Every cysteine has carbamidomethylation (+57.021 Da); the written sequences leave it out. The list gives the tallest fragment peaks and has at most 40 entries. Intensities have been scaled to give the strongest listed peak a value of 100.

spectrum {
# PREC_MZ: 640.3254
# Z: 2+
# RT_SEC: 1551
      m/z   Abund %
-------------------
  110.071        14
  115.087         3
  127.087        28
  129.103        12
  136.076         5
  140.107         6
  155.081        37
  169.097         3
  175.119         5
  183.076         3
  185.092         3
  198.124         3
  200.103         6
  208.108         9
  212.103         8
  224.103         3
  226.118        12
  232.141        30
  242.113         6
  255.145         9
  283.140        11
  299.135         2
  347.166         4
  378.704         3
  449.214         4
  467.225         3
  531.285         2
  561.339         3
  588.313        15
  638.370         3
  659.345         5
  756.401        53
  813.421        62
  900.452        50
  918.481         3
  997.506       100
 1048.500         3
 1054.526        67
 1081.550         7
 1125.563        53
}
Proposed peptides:
- GPAGPSGPAGK[Propionyl]DGR, 90%
Elemental formula: C53H86N18O19
Calculated mass: 1278.6317 Da
Precursor mass error: +3.6 ppm
Explained intensity: 89%
Bonds covered: 12 of 13
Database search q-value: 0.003
Residues whose order the peaks leave open: G1-P2
Peak labels: a_2 (127.09); b_2 (155.08); internal-PA (169.10); y_1 (175.12); internal-PS (185.09); a_3 (198.12); b_3-H2O (208.11); internal-GPS-H2O (224.10); b_3 (226.12); y_2 (232.14); internal-GPS (242.11); a_4 (255.15); b_4 (283.14); internal-GPSG (299.14); y_3 (347.17); y_7 2+ (378.70); b_6-H2O (449.21); b_6 (467.23); y_4 (531.29); y_5 (588.31); y_6 (659.35); y_7 (756.40); y_8 (813.42); y_9 (900.45); y_10 (997.51); b_12 (1048.50); y_11 (1054.53); y_12 (1125.56)

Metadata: The proteins were cleaved with trypsin. Instrument for these spectra: Q Exactive HF.